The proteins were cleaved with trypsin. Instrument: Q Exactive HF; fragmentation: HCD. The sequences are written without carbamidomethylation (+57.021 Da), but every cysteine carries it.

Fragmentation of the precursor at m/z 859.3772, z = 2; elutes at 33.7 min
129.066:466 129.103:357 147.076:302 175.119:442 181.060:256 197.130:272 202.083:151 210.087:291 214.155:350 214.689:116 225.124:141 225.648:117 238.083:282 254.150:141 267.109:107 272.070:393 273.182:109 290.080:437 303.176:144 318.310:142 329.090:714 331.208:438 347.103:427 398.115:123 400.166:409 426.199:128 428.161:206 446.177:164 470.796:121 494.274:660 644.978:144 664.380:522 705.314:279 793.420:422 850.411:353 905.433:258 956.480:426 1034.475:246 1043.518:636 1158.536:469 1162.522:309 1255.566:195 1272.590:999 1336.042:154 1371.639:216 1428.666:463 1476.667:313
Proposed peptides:
  ECGINDSYEGVYGVR | 75%
Annotated peaks:
129.066 466 unknown
129.103 357 unknown
147.076 302 unknown
175.119 442 y1
181.060 256 unknown
197.130 272 unknown
202.083 151 unknown
210.087 291 unknown
214.155 350 unknown
214.689 116 unknown
225.124 141 unknown
225.648 117 unknown
238.083 282 unknown
254.150 141 unknown
267.109 107 unknown
272.070 393 b2-18
273.182 109 unknown
290.080 437 b2
303.176 144 unknown
318.310 142 unknown
329.090 714 b3-18
331.208 438 y3
347.103 427 b3
398.115 123 unknown
400.166 409 unknown
426.199 128 unknown
428.161 206 unknown
446.177 164 unknown
470.796 121 unknown
494.274 660 y4
644.978 144 unknown
664.380 522 unknown
705.314 279 unknown
793.420 422 unknown
850.411 353 unknown
905.433 258 unknown
956.480 426 unknown
1034.475 246 unknown
1043.518 636 unknown
1158.536 469 unknown
1162.522 309 unknown
1255.566 195 unknown
1272.590 999 unknown
1336.042 154 unknown
1371.639 216 y12
1428.666 463 y13
1476.667 313 unknown